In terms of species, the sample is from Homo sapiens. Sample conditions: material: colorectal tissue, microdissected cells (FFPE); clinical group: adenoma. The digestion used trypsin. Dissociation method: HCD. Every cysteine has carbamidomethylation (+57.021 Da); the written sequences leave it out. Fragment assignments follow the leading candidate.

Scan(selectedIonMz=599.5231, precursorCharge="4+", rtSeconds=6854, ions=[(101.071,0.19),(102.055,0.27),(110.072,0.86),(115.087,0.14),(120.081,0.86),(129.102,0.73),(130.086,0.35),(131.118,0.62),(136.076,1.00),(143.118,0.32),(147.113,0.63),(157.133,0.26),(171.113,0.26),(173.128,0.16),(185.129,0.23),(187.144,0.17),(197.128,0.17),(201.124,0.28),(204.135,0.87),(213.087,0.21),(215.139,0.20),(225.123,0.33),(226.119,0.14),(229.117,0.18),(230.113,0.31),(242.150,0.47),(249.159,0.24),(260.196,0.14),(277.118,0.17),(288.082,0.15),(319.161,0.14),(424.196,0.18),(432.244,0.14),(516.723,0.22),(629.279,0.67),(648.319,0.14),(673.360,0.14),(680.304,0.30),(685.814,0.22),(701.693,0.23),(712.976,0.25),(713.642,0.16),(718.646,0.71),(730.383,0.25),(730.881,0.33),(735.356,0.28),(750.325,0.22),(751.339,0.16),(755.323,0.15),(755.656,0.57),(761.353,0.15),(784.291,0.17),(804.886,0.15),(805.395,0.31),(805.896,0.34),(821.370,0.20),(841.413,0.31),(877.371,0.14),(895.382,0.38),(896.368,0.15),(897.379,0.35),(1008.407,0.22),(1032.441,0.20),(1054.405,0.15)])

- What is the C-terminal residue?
  Lysine, i.e. K.

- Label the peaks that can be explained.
  147.113 [y1 +K] | 204.135 [y2 +G] | 319.161 [y3 +D] | 432.244 [y4 +L] | 648.319 [y6 +SE] | 735.356 [y7 +S] | 895.382 [y8 +C] | 1032.441 [y9 +H] | 516.723 [y9(2+)] | 629.279 [y11(2+) +PQ] | 685.814 [y12(2+) +I] | 751.339 [y13(2+) +M] | 680.304 [y18(3+)] | 718.646 [y19(3+) +N[Deamidated]] | 242.150 [b2 +LQ] | 750.325 [b20(3+)] | 129.102 [y1-H2O] | 130.086 [y1-NH3] | 225.123 [b2-NH3] | 1008.407 [b9-NH3] | 288.082 [internal N[Deamidated]GD] | 101.071 [imm. Q] | 102.055 [imm. E] | 110.072 [imm. H]

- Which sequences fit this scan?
  LQN[Deamidated]GDLDHMIPQHCSSELDGK (high)

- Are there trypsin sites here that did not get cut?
  Missed sites: 0.